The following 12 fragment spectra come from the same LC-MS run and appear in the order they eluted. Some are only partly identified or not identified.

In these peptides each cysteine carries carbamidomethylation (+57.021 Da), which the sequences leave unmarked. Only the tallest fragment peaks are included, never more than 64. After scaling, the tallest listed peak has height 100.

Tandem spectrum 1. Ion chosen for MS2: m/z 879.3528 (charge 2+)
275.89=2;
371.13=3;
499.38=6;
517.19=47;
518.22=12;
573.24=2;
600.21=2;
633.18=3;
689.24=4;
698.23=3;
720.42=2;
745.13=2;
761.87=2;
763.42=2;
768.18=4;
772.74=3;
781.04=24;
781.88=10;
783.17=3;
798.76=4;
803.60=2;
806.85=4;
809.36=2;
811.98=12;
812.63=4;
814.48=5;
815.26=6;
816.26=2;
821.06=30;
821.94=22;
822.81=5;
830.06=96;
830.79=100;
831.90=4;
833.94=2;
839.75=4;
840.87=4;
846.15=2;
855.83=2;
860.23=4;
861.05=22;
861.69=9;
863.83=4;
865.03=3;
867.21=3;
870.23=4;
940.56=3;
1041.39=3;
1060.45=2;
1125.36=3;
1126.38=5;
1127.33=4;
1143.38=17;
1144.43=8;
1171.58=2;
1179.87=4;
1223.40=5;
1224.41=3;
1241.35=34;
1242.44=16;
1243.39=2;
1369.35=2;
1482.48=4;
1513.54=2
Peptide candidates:
1) RSSS[Phospho]AENQEGDPGTDK (confidence 30%)
2) RSS[Phospho]SAENQEGDPGTDK (confidence 30%)
3) RS[Phospho]SSAENQEGDPGTDK (confidence 25%)
Same sequence; the site is what is uncertain.
From protein: Histone-lysine N-methyltransferase NSD2 (Nsd2, Q8BVE8)
Residues: 405-420
Species: Mus musculus
Ion assignments, assuming the first: 830.79: parent-H3PO4++; 517.19: y5; 1241.35: b11; 1143.38: b11-H3PO4; 518.22: y5 isotope; 1144.43: b11-H3PO4 isotope; 1126.38: b10; 1223.40: b11-H2O; 689.24: y7; 1127.33: b10 isotope; 698.23: b6; 1041.39: a9; 1060.45: y10; 1513.54: b15-H3PO4; 600.21: b6-H3PO4

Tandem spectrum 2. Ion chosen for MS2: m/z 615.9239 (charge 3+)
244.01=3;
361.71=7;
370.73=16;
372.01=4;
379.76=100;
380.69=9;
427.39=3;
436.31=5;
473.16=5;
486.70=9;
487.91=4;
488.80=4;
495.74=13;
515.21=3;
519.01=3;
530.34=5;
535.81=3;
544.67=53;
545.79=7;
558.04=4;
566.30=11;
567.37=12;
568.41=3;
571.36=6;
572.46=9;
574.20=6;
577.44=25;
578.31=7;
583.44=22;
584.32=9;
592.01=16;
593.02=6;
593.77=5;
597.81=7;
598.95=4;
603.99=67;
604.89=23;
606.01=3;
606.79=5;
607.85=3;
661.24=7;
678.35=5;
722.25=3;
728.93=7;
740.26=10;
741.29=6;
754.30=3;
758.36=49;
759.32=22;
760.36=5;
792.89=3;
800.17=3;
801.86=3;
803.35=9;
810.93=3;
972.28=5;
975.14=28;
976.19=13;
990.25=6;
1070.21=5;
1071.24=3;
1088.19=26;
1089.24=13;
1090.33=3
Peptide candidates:
1) T[Phospho]QSSSCEDLPSTTQPK (confidence 35%)
2) TQS[Phospho]SSCEDLPSTTQPK (confidence 25%)
3) TQSS[Phospho]SCEDLPSTTQPK (confidence 20%)
4) TQSSS[Phospho]CEDLPSTTQPK (confidence 15%)
Same sequence; the site is what is uncertain.
From protein: Isoform 3 of Peripheral plasma membrane protein CASK (Cask, O70589-3)
Residues: 567-582
Species: Mus musculus
Ion assignments, assuming the first: 379.76: y7++; 544.67: b9++; 758.36: y7; 975.14: b8; 1088.19: b9; 759.32: y7 isotope; 583.44: parent-H3PO4+++; 495.74: b9-H3PO4++; 976.19: b8 isotope; 1089.24: b9 isotope; 740.26: y7-H2O; 661.24: y6; 574.20: y5; 990.25: b9-H3PO4; 1070.21: b9-H2O; 436.31: y8++; 372.01: y3; 244.01: y2

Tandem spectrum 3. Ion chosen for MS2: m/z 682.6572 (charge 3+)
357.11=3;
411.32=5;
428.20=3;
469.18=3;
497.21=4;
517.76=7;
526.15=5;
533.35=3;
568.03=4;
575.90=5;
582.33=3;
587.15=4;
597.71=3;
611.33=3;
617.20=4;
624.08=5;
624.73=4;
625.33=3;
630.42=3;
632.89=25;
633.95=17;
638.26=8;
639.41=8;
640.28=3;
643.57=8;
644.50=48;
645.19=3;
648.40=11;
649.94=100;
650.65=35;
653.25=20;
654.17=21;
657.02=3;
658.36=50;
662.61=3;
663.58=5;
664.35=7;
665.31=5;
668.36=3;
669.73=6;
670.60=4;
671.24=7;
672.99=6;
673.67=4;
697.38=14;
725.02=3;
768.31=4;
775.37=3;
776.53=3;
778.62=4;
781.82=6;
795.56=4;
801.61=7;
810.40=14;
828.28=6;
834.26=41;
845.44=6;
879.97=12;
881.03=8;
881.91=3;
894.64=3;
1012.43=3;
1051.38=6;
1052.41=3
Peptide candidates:
1) RKPDQT[Phospho]LDEDDPGAAPLK (confidence 99%)
Modifications: phosphorylation on T6
Formula: C83H137N24O34P
Intensity explained: 27%
From protein: Basigin (Bsg, P18572)
Residues: 353-370
Species: Mus musculus
Residues the ladder does not order: R1-D4, T6-D8, E9-D10, P12-A14, P16-K18
Ion assignments: 649.94: parent-H3PO4+++; 653.25: y7; 697.38: b11++; 648.40: b11-H3PO4++; 497.21: b4; 768.31: y8; 533.35: b9-H3PO4++; 357.11: y3; 1012.43: y10; 625.33: b5; 428.20: y4; 775.37: y14++

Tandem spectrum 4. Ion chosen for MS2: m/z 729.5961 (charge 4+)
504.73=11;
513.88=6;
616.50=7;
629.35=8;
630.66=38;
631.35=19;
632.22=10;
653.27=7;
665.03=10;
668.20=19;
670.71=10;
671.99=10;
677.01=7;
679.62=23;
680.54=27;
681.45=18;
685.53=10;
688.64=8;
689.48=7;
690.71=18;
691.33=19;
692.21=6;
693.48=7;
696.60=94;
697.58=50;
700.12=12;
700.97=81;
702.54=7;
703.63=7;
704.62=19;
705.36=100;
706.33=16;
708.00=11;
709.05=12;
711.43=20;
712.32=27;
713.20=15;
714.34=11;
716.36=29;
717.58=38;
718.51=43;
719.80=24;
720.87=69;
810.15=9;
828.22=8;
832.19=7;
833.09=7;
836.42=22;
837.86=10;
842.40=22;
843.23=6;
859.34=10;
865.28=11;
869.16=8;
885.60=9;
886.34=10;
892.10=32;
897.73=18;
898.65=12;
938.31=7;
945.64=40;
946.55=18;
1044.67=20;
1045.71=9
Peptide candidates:
1) SHS[Phospho]PTHTPTPETKPPTEDELHQQIK (confidence 60%)
2) S[Phospho]HSPTHTPTPETKPPTEDELHQQIK (confidence 20%)
3) SHSPTHT[Phospho]PTPETKPPTEDELHQQIK (confidence 10%)
Same sequence; the site is what is uncertain.
From protein: Regulator of G-protein signaling 7 (Rgs7, O54829)
Residues: 239-263
Species: Mus musculus
Ion assignments, assuming the first: 705.36: parent-H3PO4++++; 945.64: y16++; 717.58: b19+++ or y12++; 1044.67: y18++; 828.22: b7; 629.35: b6-H3PO4; 653.27: y5

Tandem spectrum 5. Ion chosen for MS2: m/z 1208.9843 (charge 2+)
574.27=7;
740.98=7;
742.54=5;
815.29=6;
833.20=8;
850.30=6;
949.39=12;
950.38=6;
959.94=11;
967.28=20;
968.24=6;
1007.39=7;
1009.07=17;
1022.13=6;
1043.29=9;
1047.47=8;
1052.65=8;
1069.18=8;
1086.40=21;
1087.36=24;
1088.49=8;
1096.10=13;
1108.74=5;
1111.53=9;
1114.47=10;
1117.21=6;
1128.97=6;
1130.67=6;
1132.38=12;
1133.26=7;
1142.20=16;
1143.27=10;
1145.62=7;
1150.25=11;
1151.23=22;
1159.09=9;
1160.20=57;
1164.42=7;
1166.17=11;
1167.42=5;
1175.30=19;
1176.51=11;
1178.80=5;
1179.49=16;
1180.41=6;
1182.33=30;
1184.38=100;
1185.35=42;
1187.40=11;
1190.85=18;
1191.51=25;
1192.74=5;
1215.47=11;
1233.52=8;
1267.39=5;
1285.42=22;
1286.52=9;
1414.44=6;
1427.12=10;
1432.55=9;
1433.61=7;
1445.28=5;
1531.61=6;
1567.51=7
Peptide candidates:
1) EPSSPGTDDVFTPGSSDS[Phospho]PSSQR (confidence 65%)
2) EPSSPGTDDVFTPGSS[Phospho]DSPSSQR (confidence 10%)
3) EPSSPGTDDVFTPGS[Phospho]SDSPSSQR (confidence 5%)
Same sequence; the site is what is uncertain.
From protein: Sodium/hydrogen exchanger 1 (Slc9a1, Q61165)
Residues: 773-795
Species: Mus musculus
Ion assignments, assuming the first: 1184.38: y11; 1160.20: parent-H3PO4++; 1185.35: y11 isotope; 1087.36: y10; 1285.42: y12; 1086.40: y11-H3PO4; 967.28: b10-H2O; 1009.07: y19++; 1096.10: y21++; 1132.38: b11; 1187.40: y12-H3PO4; 1215.47: b12-H2O; 1114.47: b11-H2O; 1286.52: y12 isotope; 1432.55: y13; 1052.65: y20++; 1233.52: b12; 1088.49: y10 isotope; 574.27: y5; 1133.26: b11 isotope; 1531.61: y14; 1414.44: y13-H2O; 968.24: b10-H2O isotope; 1267.39: y12-H2O; 1167.42: y11-NH3

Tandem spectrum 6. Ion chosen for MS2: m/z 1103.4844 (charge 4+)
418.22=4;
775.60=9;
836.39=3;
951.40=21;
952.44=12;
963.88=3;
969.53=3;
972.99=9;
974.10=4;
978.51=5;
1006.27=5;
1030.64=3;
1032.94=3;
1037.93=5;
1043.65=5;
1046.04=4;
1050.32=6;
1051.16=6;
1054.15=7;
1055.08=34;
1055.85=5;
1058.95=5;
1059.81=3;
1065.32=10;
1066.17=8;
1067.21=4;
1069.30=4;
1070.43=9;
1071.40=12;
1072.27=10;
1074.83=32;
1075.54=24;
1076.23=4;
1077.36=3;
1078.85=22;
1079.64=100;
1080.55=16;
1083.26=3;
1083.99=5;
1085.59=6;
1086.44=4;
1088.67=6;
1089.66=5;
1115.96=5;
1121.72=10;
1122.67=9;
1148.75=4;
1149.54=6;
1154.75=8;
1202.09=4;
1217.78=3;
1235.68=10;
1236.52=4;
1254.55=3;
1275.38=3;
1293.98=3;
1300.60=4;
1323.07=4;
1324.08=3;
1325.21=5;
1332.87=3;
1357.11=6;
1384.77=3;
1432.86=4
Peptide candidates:
1) KDVPLGPEDPKEEDGSFDYSDEDNKPLQGS[Phospho]QTS[Phospho]LDGTIK (confidence 15%)
2) KDVPLGPEDPKEEDGSFDYS[Phospho]DEDNKPLQGSQTS[Phospho]LDGTIK (confidence 10%)
3) KDVPLGPEDPKEEDGS[Phospho]FDYSDEDNKPLQGSQTS[Phospho]LDGTIK (confidence 10%)
4) KDVPLGPEDPKEEDGSFDYS[Phospho]DEDNKPLQGS[Phospho]QTSLDGTIK (confidence 5%)
Same sequence; the site is what is uncertain.
Ion assignments, assuming the first: 951.40: b9; 952.44: b9 isotope; 1121.72: y30-H3PO4+++ or y29+++; 1235.68: y32+++; 775.60: b14++; 978.51: b18++; 418.22: y4; 836.39: b8

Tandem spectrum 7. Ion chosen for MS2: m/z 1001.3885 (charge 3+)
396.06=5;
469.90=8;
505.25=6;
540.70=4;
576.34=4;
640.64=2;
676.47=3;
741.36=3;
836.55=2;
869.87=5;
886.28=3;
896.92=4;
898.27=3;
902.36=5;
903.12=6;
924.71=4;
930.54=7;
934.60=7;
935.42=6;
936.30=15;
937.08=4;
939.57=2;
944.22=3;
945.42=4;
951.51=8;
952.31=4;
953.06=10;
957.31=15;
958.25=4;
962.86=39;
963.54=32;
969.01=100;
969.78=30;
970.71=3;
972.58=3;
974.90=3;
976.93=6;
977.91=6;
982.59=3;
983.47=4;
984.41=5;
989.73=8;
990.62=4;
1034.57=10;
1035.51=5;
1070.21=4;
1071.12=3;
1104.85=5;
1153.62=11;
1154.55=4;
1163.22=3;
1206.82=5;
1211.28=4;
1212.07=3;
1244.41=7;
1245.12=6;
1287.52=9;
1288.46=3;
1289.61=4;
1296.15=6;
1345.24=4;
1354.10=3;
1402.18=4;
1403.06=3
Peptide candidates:
1) AQNS[Phospho]TDS[Phospho]AAEEEEEAEAAAFPEAYRR (confidence 65%)
2) AQNST[Phospho]DS[Phospho]AAEEEEEAEAAAFPEAYRR (confidence 20%)
Same sequence; the site is what is uncertain.
From protein: Brain-enriched guanylate kinase-associated protein (Begain, Q68EF6)
Residues: 259-284
Species: Mus musculus
Ion assignments, assuming the first: 969.01: parent-H3PO4+++; 1153.62: y20++; 1034.57: y18++; 953.06: b17-H2O++; 1287.52: b24-H3PO4++; 934.60: y16++; 1296.15: y23-H3PO4++; 869.87: y15++; 1070.21: y19++; 1402.18: y24++; 1345.24: y23++

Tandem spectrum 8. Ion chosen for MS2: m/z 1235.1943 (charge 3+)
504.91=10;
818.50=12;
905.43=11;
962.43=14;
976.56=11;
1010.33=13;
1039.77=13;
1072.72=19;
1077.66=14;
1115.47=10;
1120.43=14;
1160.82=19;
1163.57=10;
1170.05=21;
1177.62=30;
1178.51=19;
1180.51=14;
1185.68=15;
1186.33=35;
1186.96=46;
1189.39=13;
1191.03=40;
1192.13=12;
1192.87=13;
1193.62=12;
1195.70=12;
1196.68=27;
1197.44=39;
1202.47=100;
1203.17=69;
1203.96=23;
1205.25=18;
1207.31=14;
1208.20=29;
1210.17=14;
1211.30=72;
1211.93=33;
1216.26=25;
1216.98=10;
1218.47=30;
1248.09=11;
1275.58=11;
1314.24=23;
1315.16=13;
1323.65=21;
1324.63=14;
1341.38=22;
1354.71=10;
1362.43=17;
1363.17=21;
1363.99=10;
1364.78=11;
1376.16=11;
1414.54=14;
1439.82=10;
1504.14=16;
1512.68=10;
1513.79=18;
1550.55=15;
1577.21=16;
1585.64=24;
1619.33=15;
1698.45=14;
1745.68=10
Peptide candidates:
1) SADECDGGSTPRPPEDSLSGDS[Phospho]DVDTASTISLLSGK (confidence 40%)
2) SADECDGGSTPRPPEDSLS[Phospho]GDSDVDTASTISLLSGK (confidence 20%)
3) SADECDGGSTPRPPEDS[Phospho]LSGDSDVDTASTISLLSGK (confidence 15%)
4) SADECDGGST[Phospho]PRPPEDSLSGDSDVDTASTISLLSGK (confidence 10%)
Same sequence; the site is what is uncertain.
From protein: Centrosomal protein of 170 kDa protein B (Cep170b, Q80U49)
Residues: 926-961
Species: Mus musculus
Ion assignments, assuming the first: 1202.47: parent-H3PO4+++; 1314.24: y25++ or b25++; 1513.79: y30++; 1550.55: b30++; 1207.31: b23++ or b24-H3PO4++; 1698.45: b33-H2O++; 1077.66: y11; 1192.87: y12; 818.50: y8; 976.56: y10; 1364.78: b26++; 905.43: y9; 1745.68: y17

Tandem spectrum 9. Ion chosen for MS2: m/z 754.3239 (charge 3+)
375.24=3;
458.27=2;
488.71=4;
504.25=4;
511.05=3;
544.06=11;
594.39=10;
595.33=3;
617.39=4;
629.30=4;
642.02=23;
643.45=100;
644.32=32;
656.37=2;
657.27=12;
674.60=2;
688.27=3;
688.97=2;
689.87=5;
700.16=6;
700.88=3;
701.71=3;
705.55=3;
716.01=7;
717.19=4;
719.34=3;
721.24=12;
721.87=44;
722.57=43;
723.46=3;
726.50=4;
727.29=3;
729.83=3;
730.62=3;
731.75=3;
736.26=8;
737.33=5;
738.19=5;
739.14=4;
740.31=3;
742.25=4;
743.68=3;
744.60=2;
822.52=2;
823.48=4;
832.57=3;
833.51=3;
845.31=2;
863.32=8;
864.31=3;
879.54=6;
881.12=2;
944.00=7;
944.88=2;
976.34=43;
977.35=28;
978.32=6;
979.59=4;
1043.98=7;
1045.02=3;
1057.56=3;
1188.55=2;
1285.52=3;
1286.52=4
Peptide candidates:
1) HGAGDDYFIPS[Phospho]QEFLEAER (confidence 99%)
Modifications: phosphorylation on S11
Formula: C97H138N25O36P
Intensity explained: 46%
From protein: SPARC-like protein 1 (Sparcl1, P70663)
Residues: 343-361
Species: Mus musculus
Residues the ladder does not order: H1-I9, S11-F14, A17-E18
Ion assignments: 643.45: y10++; 721.87: parent-H3PO4+++; 976.34: b9; 977.35: b9 isotope; 594.39: y10-H3PO4++; 944.00: b16++; 1043.98: b18++; 488.71: b9++; 504.25: y4; 617.39: y5; 1285.52: y10; 375.24: y3; 1188.55: y9

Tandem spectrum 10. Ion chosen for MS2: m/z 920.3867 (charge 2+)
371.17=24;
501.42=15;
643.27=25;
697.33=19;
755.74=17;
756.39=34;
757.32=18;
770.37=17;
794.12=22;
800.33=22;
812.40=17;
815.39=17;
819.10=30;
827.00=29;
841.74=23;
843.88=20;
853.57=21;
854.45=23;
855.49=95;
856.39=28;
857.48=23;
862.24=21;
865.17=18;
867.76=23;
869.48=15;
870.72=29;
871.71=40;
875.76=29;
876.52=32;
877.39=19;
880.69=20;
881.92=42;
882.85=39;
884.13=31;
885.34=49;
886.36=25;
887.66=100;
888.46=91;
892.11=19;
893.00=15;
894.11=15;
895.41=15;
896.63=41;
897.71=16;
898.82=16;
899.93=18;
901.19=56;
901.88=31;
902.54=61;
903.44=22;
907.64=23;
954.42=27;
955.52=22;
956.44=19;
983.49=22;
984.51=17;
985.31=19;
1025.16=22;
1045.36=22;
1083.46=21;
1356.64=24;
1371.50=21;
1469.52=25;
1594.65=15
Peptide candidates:
1) S[Phospho]SASAPDVDDPEAFPALA (confidence 35%)
2) SSAS[Phospho]APDVDDPEAFPALA (confidence 30%)
3) SS[Phospho]ASAPDVDDPEAFPALA (confidence 20%)
Same sequence; the site is what is uncertain.
From protein: SERPINE1 mRNA-binding protein 1 (Serbp1, Q9CY58)
Residues: 390-407
Species: Mus musculus
Ion assignments, assuming the first: 871.71: parent-H3PO4++; 1469.52: b14; 1356.64: y13; 371.17: y4; 1045.36: y10; 1025.16: b10; 1371.50: b14-H3PO4; 697.33: b8-H3PO4; 815.39: y8; 812.40: b9-H3PO4

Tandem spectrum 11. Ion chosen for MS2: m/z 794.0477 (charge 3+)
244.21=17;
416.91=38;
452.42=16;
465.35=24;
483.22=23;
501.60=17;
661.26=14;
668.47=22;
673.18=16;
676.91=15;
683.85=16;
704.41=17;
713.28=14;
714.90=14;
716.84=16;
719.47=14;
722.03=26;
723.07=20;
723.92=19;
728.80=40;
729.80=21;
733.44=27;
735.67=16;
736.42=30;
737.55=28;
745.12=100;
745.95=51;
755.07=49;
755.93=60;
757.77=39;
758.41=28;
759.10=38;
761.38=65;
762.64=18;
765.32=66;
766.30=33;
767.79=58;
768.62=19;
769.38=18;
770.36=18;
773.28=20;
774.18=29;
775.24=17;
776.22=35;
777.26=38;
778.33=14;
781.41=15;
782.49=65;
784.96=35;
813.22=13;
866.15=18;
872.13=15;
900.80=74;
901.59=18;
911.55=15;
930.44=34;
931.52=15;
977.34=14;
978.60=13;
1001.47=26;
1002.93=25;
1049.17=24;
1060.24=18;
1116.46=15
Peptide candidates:
1) SAPS[Phospho]SAPSTPLSTDAPEFLSIPK (confidence 35%)
2) SAPSS[Phospho]APSTPLSTDAPEFLSIPK (confidence 25%)
3) S[Phospho]APSSAPSTPLSTDAPEFLSIPK (confidence 20%)
Same sequence; the site is what is uncertain.
Ion assignments, assuming the first: 900.80: y17++; 765.32: b8 or b16-H2O++; 761.38: parent-H3PO4+++; 757.77: y14++; 930.44: y8; 774.18: b16++; 1001.47: y9; 483.22: b6-H3PO4; 866.15: b9; 704.41: y6; 244.21: y2; 716.84: b15-H2O++; 931.52: y8 isotope; 1116.46: y10; 676.91: b15-H3PO4++

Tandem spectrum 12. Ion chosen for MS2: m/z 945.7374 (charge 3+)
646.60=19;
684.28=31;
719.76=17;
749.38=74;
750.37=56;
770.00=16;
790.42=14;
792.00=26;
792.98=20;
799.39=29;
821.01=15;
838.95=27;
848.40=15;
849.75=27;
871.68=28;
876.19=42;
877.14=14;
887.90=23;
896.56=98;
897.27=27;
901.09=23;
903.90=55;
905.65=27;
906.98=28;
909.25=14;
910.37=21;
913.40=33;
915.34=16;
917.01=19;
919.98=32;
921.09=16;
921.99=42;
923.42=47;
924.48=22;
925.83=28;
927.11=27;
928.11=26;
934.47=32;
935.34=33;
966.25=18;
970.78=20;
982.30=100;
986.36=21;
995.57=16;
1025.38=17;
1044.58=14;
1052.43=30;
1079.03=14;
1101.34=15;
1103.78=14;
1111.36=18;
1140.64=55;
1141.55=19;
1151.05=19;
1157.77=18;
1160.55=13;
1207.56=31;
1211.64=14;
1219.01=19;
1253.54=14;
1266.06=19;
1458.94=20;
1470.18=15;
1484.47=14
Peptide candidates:
1) ES[Phospho]ETFSDSS[Phospho]PIEIIDEFPTFVSAK (confidence 30%)
2) ESETFS[Phospho]DSS[Phospho]PIEIIDEFPTFVSAK (confidence 25%)
3) ESET[Phospho]FSDSS[Phospho]PIEIIDEFPTFVSAK (confidence 15%)
4) ESETFSDS[Phospho]S[Phospho]PIEIIDEFPTFVSAK (confidence 10%)
Same sequence; the site is what is uncertain.
Ion assignments, assuming the first: 896.56: y8; 749.38: y7; 1140.64: y10; 876.19: b7; 913.40: parent-H3PO4+++; 684.28: y12++; 1207.56: b20-H2O++; 799.39: b14-H3PO4++; 792.00: b13++; 1141.55: y10 isotope; 1266.06: b21++; 1025.38: y9; 848.40: b14++; 877.14: b7 isotope; 1253.54: y11

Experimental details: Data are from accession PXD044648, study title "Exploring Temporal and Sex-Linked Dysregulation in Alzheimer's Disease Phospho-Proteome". Species of origin: Mus musculus. The sample: material: hippocampus; time: 9 months of age; extract: TiO2-enriched phosphopeptides. Peptides were generated by digestion with trypsin. Instrument and fragmentation method: LTQ Orbitrap Elite, CID. Fragment masses are of low resolution, good to about 0.5 m/z.